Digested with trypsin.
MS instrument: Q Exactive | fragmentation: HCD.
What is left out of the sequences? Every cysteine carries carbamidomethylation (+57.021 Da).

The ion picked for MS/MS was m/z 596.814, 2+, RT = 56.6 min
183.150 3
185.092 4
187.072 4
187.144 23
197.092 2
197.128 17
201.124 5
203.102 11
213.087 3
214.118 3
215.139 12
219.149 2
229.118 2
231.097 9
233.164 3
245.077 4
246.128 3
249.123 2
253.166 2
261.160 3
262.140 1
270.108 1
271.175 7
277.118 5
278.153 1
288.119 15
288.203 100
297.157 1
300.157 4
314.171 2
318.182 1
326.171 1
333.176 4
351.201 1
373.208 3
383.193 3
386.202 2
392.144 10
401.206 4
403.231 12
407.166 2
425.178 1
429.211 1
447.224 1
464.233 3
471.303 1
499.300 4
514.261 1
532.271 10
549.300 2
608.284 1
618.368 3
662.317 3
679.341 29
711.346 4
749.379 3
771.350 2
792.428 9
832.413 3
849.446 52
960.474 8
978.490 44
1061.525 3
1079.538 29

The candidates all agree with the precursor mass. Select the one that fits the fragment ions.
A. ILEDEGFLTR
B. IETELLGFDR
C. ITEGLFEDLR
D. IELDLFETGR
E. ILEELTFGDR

The answer is ITEGLFEDLR, option C. Matches (b and y ions) = 1 for A, 2 for B, 10 for C, 1 for D and 1 for E.

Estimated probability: 0.99
Identified fragments:
187.072,EG internal
187.144,a2
197.128,b2-H2O
201.124,DL-CO internal
203.102,TE-CO internal
213.087,TE-H2O internal
215.139,b2
229.118,DL internal
231.097,TE internal
233.164,LF-CO internal
245.077,ED internal
249.123,FE-CO internal
261.160,LF internal
270.108,TEG-H2O internal
271.175,y2-NH3
277.118,FE internal
288.119,TEG internal
288.203,y2
300.157,EGL internal
318.182,GLF internal
326.171,b3-H2O
373.208,a4
383.193,b4-H2O
386.202,y3-NH3
392.144,FED internal
401.206,b4
403.231,y3
447.224,EGLF internal
514.261,y4-H2O
532.271,y4
662.317,y5-NH3
679.341,y5
792.428,y6
832.413,y7-NH3
849.446,y7
960.474,y8-H2O
978.490,y8
1061.525,y9-H2O
1079.538,y9